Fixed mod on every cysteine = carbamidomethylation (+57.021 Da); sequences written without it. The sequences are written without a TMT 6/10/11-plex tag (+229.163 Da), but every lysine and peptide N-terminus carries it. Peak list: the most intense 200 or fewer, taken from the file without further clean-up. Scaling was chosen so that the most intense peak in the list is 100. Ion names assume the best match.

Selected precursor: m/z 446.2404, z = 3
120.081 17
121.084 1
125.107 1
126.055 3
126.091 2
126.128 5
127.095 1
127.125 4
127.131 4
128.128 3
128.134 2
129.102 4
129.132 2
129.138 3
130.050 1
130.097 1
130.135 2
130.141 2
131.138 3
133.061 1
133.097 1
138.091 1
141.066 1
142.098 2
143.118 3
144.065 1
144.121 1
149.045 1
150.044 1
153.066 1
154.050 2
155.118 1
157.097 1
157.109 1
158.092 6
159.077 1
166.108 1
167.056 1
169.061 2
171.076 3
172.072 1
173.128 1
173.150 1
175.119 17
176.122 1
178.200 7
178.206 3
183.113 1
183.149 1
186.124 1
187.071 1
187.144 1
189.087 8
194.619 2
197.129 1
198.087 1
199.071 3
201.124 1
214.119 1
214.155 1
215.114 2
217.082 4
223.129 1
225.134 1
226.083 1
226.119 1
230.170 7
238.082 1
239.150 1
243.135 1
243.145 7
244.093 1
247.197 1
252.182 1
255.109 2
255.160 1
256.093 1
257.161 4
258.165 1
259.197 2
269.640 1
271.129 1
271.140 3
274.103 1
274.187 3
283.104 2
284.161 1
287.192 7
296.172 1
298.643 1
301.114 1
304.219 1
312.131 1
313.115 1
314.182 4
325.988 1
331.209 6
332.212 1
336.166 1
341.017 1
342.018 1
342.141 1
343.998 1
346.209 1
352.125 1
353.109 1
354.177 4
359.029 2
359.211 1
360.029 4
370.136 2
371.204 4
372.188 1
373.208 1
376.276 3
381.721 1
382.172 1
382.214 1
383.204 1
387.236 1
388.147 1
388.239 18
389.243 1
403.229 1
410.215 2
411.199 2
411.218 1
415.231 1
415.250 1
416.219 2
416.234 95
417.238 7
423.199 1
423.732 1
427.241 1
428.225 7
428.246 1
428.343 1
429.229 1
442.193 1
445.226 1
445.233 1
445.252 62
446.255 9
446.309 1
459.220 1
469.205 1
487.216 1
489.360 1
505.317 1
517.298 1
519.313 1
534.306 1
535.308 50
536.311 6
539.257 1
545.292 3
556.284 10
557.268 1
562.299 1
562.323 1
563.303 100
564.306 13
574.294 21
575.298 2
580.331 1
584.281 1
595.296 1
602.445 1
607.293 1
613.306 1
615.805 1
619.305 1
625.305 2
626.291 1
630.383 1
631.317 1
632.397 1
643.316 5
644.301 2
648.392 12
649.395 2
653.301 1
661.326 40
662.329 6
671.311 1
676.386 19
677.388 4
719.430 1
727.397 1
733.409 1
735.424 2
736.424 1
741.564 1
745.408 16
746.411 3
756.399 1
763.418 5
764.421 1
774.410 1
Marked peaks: [(120.08, "imm. F"), (121.08, "imm. F isotope"), (126.13, "reporter ion"), (127.13, "reporter ion"), (127.13, "reporter ion"), (128.13, "reporter ion"), (128.13, "reporter ion"), (129.10, "GV-28 internal"), (129.13, "reporter ion"), (129.14, "reporter ion"), (130.14, "reporter ion"), (130.14, "reporter ion"), (131.14, "reporter ion"), (157.10, "GV internal"), (157.11, "y1-18"), (158.09, "y1-17"), (159.08, "EG-28 internal"), (166.11, "y3^2"), (169.06, "EG-18 internal"), (172.07, "GGG internal"), (173.13, "LS-28 internal"), (175.12, "y1"), (176.12, "y1 isotope"), (183.11, "LS-18 internal"), (187.07, "EG internal"), (189.09, "SE-28 internal"), (194.62, "y4^2"), (199.07, "SE-18 internal"), (201.12, "LS internal"), (214.12, "GGV internal"), (217.08, "SE internal"), (223.13, "y5^2"), (226.08, "EGG-18 internal"), (230.17, "whole tag"), (244.09, "EGG internal"), (256.09, "SEG-18 internal"), (257.16, "y2-17"), (258.17, "y2-17 isotope"), (259.20, "a1"), (271.14, "GGGV internal"), (274.10, "SEG internal"), (274.19, "y2"), (287.19, "b1"), (301.11, "EGGG internal"), (314.18, "y3-17"), (331.21, "y3"), (332.21, "y3 isotope"), (371.20, "y4-17"), (388.24, "a2"), (389.24, "a2 isotope"), (416.23, "b2"), (417.24, "b2 isotope"), (428.23, "y5-17"), (429.23, "y5-17 isotope"), (535.31, "a3"), (536.31, "a3 isotope"), (545.29, "b3-18"), (556.28, "y6-18"), (557.27, "y6-17"), (563.30, "b3"), (564.31, "b3 isotope"), (574.29, "y6"), (575.30, "y6 isotope"), (643.32, "y7-18"), (644.30, "y7-17"), (648.39, "a4"), (649.40, "a4 isotope"), (661.33, "y7"), (662.33, "y7 isotope"), (676.39, "b4"), (677.39, "b4 isotope"), (735.42, "a5"), (736.42, "a5 isotope"), (745.41, "b5-18"), (746.41, "b5-18 isotope"), (756.40, "y8-18"), (763.42, "b5"), (764.42, "b5 isotope"), (774.41, "y8")]
Putative IDs:
1) GEFLSEGGGVR (99%)
Mods: only the fixed ones
Chemical formula: C55[13C]4H94N15[15N]O19
Explained intensity: 76%
Protein match: Fibrinogen alpha chain (Fga, E9PV24)
Neutral mass: 1335.699 Da

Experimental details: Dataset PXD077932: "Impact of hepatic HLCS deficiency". Sample source (organism): Mus musculus. Digest: trypsin. Instrument = Orbitrap Fusion Lumos; fragmentation = HCD.